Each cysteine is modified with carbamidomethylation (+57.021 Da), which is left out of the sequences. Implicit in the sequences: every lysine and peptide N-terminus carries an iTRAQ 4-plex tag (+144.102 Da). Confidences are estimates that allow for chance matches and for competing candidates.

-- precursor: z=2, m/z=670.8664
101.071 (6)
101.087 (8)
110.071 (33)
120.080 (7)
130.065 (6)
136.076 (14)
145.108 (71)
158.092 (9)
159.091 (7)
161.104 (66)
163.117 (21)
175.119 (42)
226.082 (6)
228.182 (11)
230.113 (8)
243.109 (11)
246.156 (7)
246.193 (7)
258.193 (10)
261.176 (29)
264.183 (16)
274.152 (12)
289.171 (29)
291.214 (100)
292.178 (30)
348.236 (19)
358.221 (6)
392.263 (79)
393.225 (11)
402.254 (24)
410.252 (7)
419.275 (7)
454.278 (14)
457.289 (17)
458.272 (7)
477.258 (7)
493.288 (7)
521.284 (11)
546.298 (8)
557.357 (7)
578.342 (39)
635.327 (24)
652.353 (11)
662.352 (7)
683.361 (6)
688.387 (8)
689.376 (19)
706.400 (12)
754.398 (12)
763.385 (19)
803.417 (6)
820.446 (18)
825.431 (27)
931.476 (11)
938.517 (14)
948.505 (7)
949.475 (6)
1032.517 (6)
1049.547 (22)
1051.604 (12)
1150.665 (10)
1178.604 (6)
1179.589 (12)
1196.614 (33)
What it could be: {"FTQNQWTK": "confident"}
Calculated mass: 1339.7128 Da
Explained intensity: 49%
Backbone bonds with an ion: 7 of 7
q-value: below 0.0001
Ions assigned: 101.071 is Imm-Q | 120.080 is Imm-F | 145.108 is tag ion | 159.091 is Imm-W | 230.113 is internal TQ | 243.109 is internal QN | 264.183 is a1 | 291.214 is y1 | 292.178 is b1 | 392.263 is y2 | 393.225 is b2 | 493.288 is a3 | 521.284 is b3 | 578.342 is y3 | 635.327 is b4 | 662.352 is precursor-NH3^2 | 688.387 is y4-H2O | 689.376 is y4-NH3 | 706.400 is y4 | 763.385 is b5 | 803.417 is y5-NH3 | 820.446 is y5 | 931.476 is y6-NH3 | 948.505 is y6 | 1049.547 is y7

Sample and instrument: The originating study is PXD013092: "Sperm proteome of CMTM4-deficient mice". Sample species: Mus musculus. Sample conditions: material: sperm; itraq mix: Cmtm4 knockout and wild type. The protease here was trypsin. Data acquired on Q Exactive.